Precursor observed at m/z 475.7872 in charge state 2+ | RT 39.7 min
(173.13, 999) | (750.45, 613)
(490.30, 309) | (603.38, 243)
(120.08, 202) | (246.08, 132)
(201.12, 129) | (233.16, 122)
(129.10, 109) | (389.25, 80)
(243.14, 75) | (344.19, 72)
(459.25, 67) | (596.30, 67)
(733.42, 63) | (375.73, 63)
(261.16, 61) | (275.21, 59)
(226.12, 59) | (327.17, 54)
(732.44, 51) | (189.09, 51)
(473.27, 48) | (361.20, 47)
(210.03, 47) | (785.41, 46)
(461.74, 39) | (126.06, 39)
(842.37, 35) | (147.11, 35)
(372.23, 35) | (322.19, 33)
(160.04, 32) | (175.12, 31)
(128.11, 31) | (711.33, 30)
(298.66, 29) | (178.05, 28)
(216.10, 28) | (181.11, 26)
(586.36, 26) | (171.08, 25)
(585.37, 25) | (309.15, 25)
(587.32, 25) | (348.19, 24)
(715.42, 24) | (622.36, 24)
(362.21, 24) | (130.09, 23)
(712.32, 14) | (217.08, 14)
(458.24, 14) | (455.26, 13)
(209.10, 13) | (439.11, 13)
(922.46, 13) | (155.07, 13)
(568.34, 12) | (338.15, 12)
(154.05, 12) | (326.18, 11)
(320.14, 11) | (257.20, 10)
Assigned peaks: 147.11 is y1, 275.21 is y2, 389.25 is y3, 490.30 is y4, 603.38 is y5, 750.45 is y6, 375.73 is y6^2, 201.12 is b2, 348.19 is b3, 129.10 is y1-H2O, 130.09 is y1-NH3, 257.20 is y2-H2O, 372.23 is y3-NH3, 473.27 is y4-NH3, 585.37 is y5-H2O, 586.36 is y5-NH3, 732.44 is y6-H2O, 733.42 is y6-NH3, 173.13 is a2, 216.10 is internal TN, 233.16 is internal IF-CO, 243.14 is internal NK, 261.16 is internal IF, 326.18 is internal TNK-H2O, 344.19 is internal TNK, 362.21 is internal FLT, 120.08 is imm. F
Putative peptide: SIFLTNKK
Estimated probability: 99%
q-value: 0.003 | Protein's organism: Homo sapiens | Observed mass: 949.560 Da

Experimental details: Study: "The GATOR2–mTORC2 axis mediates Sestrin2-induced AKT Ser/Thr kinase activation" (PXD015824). The analysed material came from Homo sapiens. The study asks how Sestrin2 activates AKT in liver cells and whether it acts through GATOR2 and mTORC2. HepG2 cells were transduced with adenovirus expressing GFP (control) or Flag-Sestrin2, and Flag immunoprecipitates were analysed by LC-MS/MS to identify Sestrin2 interaction partners. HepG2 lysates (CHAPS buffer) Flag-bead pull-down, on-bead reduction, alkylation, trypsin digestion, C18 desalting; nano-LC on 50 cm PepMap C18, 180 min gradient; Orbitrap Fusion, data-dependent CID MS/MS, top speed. Recorded for this sample: strain: HepG2; material: cell lysate; extract: anti-Flag pull-down; time: 24 h after adenovirus. Digested with trypsin. Spectra were recorded on Orbitrap Fusion using HCD fragmentation.